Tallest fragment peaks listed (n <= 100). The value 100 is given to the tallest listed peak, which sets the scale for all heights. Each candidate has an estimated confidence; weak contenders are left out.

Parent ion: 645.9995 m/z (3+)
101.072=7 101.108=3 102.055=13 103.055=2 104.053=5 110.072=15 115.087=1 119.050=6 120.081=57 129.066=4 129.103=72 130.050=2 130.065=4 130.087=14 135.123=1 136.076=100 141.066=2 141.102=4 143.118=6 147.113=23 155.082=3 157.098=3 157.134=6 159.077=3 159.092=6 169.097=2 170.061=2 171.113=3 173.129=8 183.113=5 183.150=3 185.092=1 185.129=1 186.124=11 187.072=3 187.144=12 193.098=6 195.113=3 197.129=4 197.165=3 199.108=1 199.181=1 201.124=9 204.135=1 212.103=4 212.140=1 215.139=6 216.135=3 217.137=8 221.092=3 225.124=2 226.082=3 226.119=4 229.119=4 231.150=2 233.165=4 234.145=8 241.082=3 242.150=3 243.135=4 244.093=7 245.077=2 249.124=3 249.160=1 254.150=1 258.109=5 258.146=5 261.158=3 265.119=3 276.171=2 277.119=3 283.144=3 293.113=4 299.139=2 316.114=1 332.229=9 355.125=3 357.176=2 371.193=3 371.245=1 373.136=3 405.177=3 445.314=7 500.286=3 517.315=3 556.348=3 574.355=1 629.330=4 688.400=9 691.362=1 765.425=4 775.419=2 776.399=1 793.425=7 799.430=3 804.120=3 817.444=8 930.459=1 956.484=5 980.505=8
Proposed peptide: KFLQEFYYENELGKK [very strong, 99%]
Modifications: none
Chemical formula: C92H134N20O26
Monoisotopic mass: 1934.9778 Da
Precursor error: -0.6 ppm
Matched intensity: 70%
Bonds covered: 10 of 14
Source protein: DNA replication licensing factor MCM7 (Mcm7, Q61881)
Position in protein: 15-29
Protein's organism: Mus musculus
Neutral mass: 1934.977 Da
Order taken from the database: K1-F2, L3-Q4, E5-F6, G13-K14
Fragment annotation:
imm(Q)	101.07
a(1)+	101.11
imm(E)	102.06
imm(F)	120.08
y(1)-H2O+	129.10
y(1)-NH3+	130.09
imm(Y)	136.08
internal LG-CO	143.12
y(1)+	147.11
internal LG	171.11
b(3)-H2O++	186.12
internal EL-CO	215.14
internal EL-H2O	225.12
internal EN-H2O	226.08
internal FL-CO	233.17
internal LQ	242.15
internal EL	243.14
internal EN	244.09
internal EF-CO	249.12
internal QE	258.11
internal FL	261.16
internal YE-CO	265.12
b(2)+	276.17
internal EF	277.12
internal YE	293.11
y(3)+	332.23
internal ENE-H2O	355.13
internal NEL	357.18
internal LQE	371.19
b(3)-H2O+	371.25
internal ENE	373.14
internal QEF	405.18
y(4)+	445.31
b(4)-NH3+	500.29
b(4)+	517.32
y(5)-H2O+	556.35
y(5)+	574.36
b(5)-NH3+	629.33
y(6)+	688.40
a(6)+	765.43
b(6)-H2O+	775.42
b(6)-NH3+	776.40
b(6)+	793.43
y(7)-H2O+	799.43
y(7)+	817.44
b(7)+	956.48
y(8)+	980.51

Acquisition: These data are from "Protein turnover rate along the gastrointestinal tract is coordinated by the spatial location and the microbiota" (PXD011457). The material is from Mus musculus. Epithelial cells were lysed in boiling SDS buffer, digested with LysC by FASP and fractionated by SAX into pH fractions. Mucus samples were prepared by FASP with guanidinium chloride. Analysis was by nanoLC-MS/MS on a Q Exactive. The sample: fraction: SAX fraction pH 3. How were the ions fragmented? By HCD.